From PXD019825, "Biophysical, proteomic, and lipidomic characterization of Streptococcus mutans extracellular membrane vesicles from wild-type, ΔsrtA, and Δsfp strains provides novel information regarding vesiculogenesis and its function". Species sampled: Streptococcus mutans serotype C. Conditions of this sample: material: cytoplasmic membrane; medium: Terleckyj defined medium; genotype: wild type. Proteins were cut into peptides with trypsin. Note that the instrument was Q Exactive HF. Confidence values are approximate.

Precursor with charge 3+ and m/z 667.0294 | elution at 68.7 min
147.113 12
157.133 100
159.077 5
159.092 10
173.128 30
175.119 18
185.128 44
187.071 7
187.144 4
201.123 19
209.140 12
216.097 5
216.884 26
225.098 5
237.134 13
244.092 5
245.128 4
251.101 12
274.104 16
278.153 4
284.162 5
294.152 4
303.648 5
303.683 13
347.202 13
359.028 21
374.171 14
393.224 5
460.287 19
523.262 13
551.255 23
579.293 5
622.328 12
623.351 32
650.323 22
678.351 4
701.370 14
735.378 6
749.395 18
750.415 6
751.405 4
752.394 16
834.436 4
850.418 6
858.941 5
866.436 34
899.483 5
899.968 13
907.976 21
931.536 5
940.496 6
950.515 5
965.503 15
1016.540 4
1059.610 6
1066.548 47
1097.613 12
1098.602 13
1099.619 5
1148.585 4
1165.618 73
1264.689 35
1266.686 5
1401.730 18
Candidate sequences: {"ALAGEGVHVVTVNEYLATR": "99%"}
Mods: none
Molecular formula: C88H143N25O28
Bond coverage: 12 of 18
Neutral mass: 1998.066 Da
Cleavage: one end was not made by the enzyme
Stretches of unproven order: A1-L2, A3-V7, A17-T18
Annotated peaks:
147.113 12 ?
157.133 100 a2
159.077 5 internal GE-CO
159.092 10 ?
173.128 30 internal VT-CO
175.119 18 y1
185.128 44 b2
187.071 7 internal GE
187.144 4 ?
201.123 19 internal VT
209.140 12 internal VH-CO
216.097 5 internal NE-CO
216.884 26 ?
225.098 5 ?
237.134 13 internal VH
244.092 5 internal NE
245.128 4 ?
251.101 12 ?
274.104 16 ?
278.153 4 ?
284.162 5 ?
294.152 4 ?
303.648 5 ?
303.683 13 ?
347.202 13 y3
359.028 21 ?
374.171 14 ?
393.224 5 internal GVHV
460.287 19 y4
523.262 13 ?
551.255 23 ?
579.293 5 ?
622.328 12 ?
623.351 32 y5
650.323 22 ?
678.351 4 ?
701.370 14 y12^2+
735.378 6 b8
749.395 18 ?
750.415 6 ?
751.405 4 ?
752.394 16 y6
834.436 4 b9
850.418 6 ?
858.941 5 ?
866.436 34 y7
899.483 5 ?
899.968 13 ?
907.976 21 y17^2+
931.536 5 ?
940.496 6 ?
950.515 5 ?
965.503 15 y8
1016.540 4 b11-H2O
1059.610 6 ?
1066.548 47 y9
1097.613 12 ?
1098.602 13 ?
1099.619 5 ?
1148.585 4 y10-NH3
1165.618 73 y10
1264.689 35 y11
1266.686 5 ?
1401.730 18 y12